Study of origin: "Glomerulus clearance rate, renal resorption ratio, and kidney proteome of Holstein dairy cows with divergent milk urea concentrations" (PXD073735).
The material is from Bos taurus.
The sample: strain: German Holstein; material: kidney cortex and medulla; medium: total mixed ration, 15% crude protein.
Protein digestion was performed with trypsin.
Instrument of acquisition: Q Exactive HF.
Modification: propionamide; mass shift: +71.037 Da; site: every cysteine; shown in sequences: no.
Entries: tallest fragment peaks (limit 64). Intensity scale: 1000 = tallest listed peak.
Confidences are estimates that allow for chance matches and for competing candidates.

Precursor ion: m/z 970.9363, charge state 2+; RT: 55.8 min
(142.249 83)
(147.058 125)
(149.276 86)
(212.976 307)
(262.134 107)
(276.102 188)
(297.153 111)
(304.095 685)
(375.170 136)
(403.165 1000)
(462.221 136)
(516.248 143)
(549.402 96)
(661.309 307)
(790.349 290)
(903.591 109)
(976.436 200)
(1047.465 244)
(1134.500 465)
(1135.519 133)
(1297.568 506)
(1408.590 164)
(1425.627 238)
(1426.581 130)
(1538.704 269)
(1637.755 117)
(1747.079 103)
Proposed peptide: CEVLQYSAWEAQDAEK
Probability correct: 99%
PTMs: only the fixed ones
Formula: C84H125N21O30S
Theoretical neutral mass: 1939.8622 Da
Precursor mass error: -2.1 ppm
Cleavages seen: 10 of 15
Taxon: Bos taurus
Order not fixed by the main ion series: C1-E2, A11-Q12, D13-K16
Marked peaks: [(462.221, "y(4)"), (661.309, "y(6) +AQ"), (790.349, "y(7) +E"), (976.436, "y(8) +W"), (1047.465, "y(9) +A"), (1134.500, "y(10) +S"), (1297.568, "y(11) +Y"), (1425.627, "y(12) +Q"), (1538.704, "y(13) +L"), (1637.755, "y(14) +V"), (304.095, "b(2) +CE"), (403.165, "b(3) +V"), (516.248, "b(4) +L"), (1408.590, "y(12)-NH3"), (147.058, "a(1)"), (276.102, "a(2)"), (375.170, "a(3)")]